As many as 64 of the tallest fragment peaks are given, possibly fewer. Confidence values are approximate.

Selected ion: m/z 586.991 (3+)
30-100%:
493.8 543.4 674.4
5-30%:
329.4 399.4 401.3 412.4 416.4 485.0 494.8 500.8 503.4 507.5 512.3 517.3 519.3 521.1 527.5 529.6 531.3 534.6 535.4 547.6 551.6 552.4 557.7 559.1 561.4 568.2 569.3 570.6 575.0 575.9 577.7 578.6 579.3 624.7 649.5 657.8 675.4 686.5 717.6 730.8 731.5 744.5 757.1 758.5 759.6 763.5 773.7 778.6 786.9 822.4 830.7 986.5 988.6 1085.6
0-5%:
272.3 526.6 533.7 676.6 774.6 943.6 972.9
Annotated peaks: b9-H2O^2 at 485.0 | b9^2 at 493.8 | b10-H2O^2 at 534.6 | b5 or b10^2 at 543.4 | y5 at 561.4 | b12^2 at 649.5 | y6 at 674.4 | y6 M+1 at 675.4 | y13^2 at 730.8 | b7 at 744.5 | b14^2 at 763.5 | y7 at 773.7 | y7 M+1 at 774.6 | y14^2 at 786.9 | y15^2 at 830.7 | b9 at 986.5 | b10 at 1085.6
Candidate peptides:
  VSLKDSNNQVIVLDSK (prob. 99%)
Mods: none | Formula: C75H131N21O27 | Theoretical neutral mass: 1757.9523 Da | Residues the ladder does not order: K4-N7, N8-Q9, L13-D14, S15-K16

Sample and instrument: The study covers Bathymodiolus thermophilus and Bathymodiolus azoricus. The protease used was trypsin. Fragment tolerance: 0.5 m/z.